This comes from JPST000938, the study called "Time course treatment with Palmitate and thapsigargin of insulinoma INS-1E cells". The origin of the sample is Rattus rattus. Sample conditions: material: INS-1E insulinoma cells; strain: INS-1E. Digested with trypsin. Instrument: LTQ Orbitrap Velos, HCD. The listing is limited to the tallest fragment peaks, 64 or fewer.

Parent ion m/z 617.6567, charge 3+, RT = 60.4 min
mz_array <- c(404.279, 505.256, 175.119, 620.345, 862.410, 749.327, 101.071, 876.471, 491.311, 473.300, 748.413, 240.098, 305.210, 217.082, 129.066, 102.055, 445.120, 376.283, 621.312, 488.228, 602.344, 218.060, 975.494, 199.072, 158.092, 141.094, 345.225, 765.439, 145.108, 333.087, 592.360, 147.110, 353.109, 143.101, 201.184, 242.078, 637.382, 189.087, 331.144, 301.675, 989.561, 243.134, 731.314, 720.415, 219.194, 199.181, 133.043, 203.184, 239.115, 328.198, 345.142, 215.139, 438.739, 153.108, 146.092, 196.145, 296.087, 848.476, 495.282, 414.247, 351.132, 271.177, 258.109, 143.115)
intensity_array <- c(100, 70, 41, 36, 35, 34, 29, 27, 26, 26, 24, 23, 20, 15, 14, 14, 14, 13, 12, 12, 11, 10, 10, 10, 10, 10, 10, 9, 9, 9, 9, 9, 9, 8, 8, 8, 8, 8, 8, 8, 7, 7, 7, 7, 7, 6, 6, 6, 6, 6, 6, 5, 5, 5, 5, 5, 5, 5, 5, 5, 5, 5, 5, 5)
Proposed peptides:
1) [iTRAQ8plex]-VSEQQLLEDC[Carbamidomethyl]GIR (confidence 99%)
Monoisotopic mass: 1849.9511 Da
Precursor error: -1.5 ppm
Source protein: NAD(+) hydrolase SARM1 (Sarm1, D3ZUM2)
Position in protein: 518-530
Observed mass: 1849.948 Da
Marked peaks:
b1	404.28
y4	505.26
y1	175.12
y7	862.41
y6	749.33
imm(Q)	101.07
b5	876.47
b2	491.31
b2-H2O	473.30
b4	748.41
int EQ-H2O	240.10
intact tag	305.21
int SE	217.08
imm(E)	102.06
a1	376.28
y4-NH3	488.23
b3-H2O	602.34
int C[Carbamidomethyl]G	218.06
y8	975.49
int SE-H2O	199.07
y1-NH3	158.09
y3	345.23
int DC[Carbamidomethyl]G	333.09
a3	592.36
int SE-CO	189.09
int C[Carbamidomethyl]GI	331.14
b6	989.56
int LE	243.13
y6-H2O	731.31
a4	720.42
imm(C(cam))	133.04
y3-NH3	328.20
int SEQ	345.14
int LE-CO	215.14
a5	848.48
y2-NH3	271.18
int EQ	258.11